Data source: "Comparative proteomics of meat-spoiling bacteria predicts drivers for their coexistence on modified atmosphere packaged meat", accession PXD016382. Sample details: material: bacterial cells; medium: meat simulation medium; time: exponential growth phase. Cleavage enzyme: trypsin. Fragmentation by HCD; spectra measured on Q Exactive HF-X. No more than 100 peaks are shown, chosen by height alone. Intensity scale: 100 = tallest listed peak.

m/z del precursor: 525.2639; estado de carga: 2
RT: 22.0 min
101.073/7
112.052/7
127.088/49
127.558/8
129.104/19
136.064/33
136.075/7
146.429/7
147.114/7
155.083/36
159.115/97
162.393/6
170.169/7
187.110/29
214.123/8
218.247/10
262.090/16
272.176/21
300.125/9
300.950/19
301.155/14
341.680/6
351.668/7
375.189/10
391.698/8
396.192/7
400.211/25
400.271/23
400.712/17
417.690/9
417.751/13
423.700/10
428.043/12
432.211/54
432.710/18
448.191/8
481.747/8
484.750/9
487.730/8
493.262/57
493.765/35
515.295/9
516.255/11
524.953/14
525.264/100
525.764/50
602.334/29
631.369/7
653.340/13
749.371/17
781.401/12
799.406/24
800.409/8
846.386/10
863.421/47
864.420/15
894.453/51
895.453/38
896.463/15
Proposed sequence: SVNM(ox)SDKPR
Reliability: very strong
Close rivals: none
PTMs: oxidation on M4; Molecular formula: C41H72N14O16S; Matched intensity: 60%; Order not fixed by the main ion series: P8-R9
Fragment assignments: 159.115: a(2), 187.110: b(2), 214.123: internal-VN, 262.090: internal-NM(ox), 272.176: y(2), 301.155: b(3), 375.189: y(6)²⁺, 400.211: y(7)-CH4SO²⁺, 400.271: y(3), 400.712: y(7)-CH4SO²⁺+i, 423.700: y(7)-NH3²⁺, 432.211: y(7)²⁺, 432.710: y(7)²⁺+i, 448.191: b(4), 481.747: y(8)²⁺, 493.262: precursor-CH4SO²⁺, 493.765: precursor-CH4SO²⁺+i, 515.295: y(4), 516.255: precursor-H2O²⁺, 525.264: precursor²⁺, 525.764: precursor²⁺+i, 602.334: y(5), 749.371: y(6), 846.386: y(7)-NH3, 863.421: y(7), 864.420: y(7)+i